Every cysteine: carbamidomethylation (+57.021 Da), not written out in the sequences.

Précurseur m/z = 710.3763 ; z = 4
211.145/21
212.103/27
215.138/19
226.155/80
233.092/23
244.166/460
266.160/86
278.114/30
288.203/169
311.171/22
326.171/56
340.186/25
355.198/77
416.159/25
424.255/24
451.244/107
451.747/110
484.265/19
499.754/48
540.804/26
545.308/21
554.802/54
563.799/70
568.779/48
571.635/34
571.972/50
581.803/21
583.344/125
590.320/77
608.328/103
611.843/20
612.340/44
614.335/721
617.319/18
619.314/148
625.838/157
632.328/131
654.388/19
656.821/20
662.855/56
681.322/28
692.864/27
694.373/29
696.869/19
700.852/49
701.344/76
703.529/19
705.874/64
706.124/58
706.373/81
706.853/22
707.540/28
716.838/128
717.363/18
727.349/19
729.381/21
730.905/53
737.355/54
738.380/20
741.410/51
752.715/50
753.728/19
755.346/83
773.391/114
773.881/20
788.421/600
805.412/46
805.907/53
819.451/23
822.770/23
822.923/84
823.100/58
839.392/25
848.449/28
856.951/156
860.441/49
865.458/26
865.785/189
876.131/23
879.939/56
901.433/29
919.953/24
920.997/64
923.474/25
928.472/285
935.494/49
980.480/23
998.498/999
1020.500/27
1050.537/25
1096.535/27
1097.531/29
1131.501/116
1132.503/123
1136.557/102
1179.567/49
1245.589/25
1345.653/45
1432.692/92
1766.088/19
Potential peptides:
- RQRAAGNPGSLAAPIDHKPCSAPLEPK, probability 99%
Modified residues: only the fixed ones; Theoretical neutral mass: 2837.4719 Da; Precursor mass error: +1.5 ppm; Bond coverage: 14 of 26; Protein match: Mediator of DNA damage checkpoint protein 1 (MDC1, Q14676); Position in protein: 1723-1749; Residues the ladder does not order: R1-A5, G6-L11, P14-I15, P23-L24, P26-K27
Identified fragments:
* 244.166 = y(2)
* 654.388 = y(6)
* 741.410 = y(7)
* 901.433 = y(8)
* 998.498 = y(9)
* 499.754 = y(9)++
* 563.799 = y(10)++
* 632.328 = y(11)++
* 583.344 = b(5)
* 554.802 = b(11)++
* 590.320 = b(12)++
* 625.838 = b(13)++
* 730.905 = b(15)++
* 788.421 = b(16)++
* 856.951 = b(17)++
* 571.635 = b(17)+++
* 920.997 = b(18)++
* 614.335 = b(18)+++
* 752.715 = b(22)+++
* 822.770 = b(24)+++
* 865.785 = b(25)+++
* 226.155 = y(2)-H2O
* 355.198 = y(3)-H2O
* 980.480 = y(9)-H2O
* 681.322 = y(12)-NH3++
* 581.803 = b(12)-NH3++
* 617.319 = b(13)-NH3++
* 705.874 = p-H2O++++
* 706.124 = p-NH3++++
* 211.145 = int. PI
* 212.103 = int. NP
* 266.160 = int. HK
* 326.171 = int. PID
* 340.186 = int. PLE
* 416.159 = int. PCSA
* 571.972 = b(17)+++ isotope
* 706.373 = p-NH3++++ isotope
* 823.100 = b(24)+++ isotope

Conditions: The sample was taken from Homo sapiens. Recorded for this sample: strain: U2OS; treatment: hydroxyurea; time: 24 h; extract: His10-SUMO-2 conjugate purification (denaturing). Digested with trypsin. Peptide fragmentation: HCD.